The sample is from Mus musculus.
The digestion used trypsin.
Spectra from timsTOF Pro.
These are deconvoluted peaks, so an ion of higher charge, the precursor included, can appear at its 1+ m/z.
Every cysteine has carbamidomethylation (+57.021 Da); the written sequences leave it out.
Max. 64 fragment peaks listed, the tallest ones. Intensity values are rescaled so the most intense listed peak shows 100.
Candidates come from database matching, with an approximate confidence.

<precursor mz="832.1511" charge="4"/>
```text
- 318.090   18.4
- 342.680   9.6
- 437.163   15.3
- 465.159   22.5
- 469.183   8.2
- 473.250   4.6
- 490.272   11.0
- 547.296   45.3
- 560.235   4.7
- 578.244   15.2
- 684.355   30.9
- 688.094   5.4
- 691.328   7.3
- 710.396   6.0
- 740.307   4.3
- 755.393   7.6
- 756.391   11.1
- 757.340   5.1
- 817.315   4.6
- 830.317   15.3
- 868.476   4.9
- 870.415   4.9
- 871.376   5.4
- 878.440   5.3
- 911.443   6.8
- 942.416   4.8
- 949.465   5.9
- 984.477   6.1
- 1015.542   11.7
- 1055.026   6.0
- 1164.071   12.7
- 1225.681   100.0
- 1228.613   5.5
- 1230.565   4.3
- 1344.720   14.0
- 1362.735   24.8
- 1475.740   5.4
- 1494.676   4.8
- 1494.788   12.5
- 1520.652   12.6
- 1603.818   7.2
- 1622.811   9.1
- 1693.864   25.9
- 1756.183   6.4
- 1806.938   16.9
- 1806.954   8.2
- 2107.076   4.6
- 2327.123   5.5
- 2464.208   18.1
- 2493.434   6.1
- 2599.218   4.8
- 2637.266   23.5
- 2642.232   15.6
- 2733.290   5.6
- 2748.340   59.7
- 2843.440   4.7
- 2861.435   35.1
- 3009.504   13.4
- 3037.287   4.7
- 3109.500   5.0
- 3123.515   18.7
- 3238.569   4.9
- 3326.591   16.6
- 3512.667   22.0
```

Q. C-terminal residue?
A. Arginine (R).

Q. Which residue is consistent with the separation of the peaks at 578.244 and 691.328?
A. The distance between the peaks is 113.084, which fits the residue mass of leucine or isoleucine (L/I), 113.084.

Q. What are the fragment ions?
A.
  490.272 y4
  547.296 y5 +G
  684.355 y6 +H
  342.680 y6 2+
  755.393 y7 +A
  868.476 y8 +L
  1015.542 y9 +F
  1225.681 y11 +PI
  1362.735 y12 +H
  1622.811 y14 +EM
  1693.864 y15 +A
  1806.954 y16 +L
  2107.076 y19 +DNA
  2327.123 y21 +GY
  1164.071 y21 2+
  2464.208 y22 +H
  2748.340 y25 +LGN
  2861.435 y26 +L
  3123.515 y28 +DF
  3238.569 y29 +D
  318.090 b3 +SDD
  465.159 b4 +F
  578.244 b5 +L
  691.328 b6 +L
  2642.232 b24
  473.250 y4-NH3
  2843.440 y26-H2O
  560.235 b5-H2O
  437.163 a4
  469.183 internal AEMH

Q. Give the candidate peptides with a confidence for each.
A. SDDFLLGNHGYDNALAEMHPIFLAHGPAFR 99%

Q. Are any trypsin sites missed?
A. None present.

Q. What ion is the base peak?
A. The peak at m/z 1225.681 is assigned to y11, which represents the last 11 residues (PIFLAHGPAFR), charge 1+.